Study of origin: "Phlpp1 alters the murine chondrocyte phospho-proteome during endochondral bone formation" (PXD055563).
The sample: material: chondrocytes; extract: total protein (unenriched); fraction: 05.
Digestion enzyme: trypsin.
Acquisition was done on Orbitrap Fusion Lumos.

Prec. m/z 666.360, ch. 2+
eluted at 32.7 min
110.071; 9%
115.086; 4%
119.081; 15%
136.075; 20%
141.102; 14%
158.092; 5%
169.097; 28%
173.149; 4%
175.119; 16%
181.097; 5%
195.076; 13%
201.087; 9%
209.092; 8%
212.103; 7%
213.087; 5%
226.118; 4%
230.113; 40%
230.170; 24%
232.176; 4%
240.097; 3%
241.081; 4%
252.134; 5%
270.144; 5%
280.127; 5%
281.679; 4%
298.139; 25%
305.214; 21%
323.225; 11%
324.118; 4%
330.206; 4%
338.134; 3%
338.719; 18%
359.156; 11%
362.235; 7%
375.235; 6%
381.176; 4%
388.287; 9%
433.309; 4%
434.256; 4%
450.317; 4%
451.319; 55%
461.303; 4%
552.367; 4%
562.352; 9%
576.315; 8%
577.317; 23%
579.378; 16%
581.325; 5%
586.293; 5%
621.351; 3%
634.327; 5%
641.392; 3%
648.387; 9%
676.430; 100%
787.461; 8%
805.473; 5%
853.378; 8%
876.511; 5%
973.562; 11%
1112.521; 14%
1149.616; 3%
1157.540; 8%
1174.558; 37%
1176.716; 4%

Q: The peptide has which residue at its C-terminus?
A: Lysine (K).

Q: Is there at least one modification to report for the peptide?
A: Yes, specifically a TMTpro tag on K9.

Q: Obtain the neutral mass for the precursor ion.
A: The m/z less the proton mass (1.00728), all multiplied by 2, is 1330.705 Da.

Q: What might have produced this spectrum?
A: TQEPAEPQK[+304.2071] - 99%

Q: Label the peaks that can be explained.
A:
b2-H2O+ 212.103
b2-NH3+ 213.087
b2+ 230.113
int(EPA-H2O) 280.127
int(EPA) 298.139
whole tag 305.214
b3+ 359.156
y1-H2O+ 433.309
y1+ 451.319
y2-NH3+ 562.352
y2+ 579.378
y3+ 676.430
y4-H2O+ 787.461
y4+ 805.473
y5+ 876.511
y6+ 973.562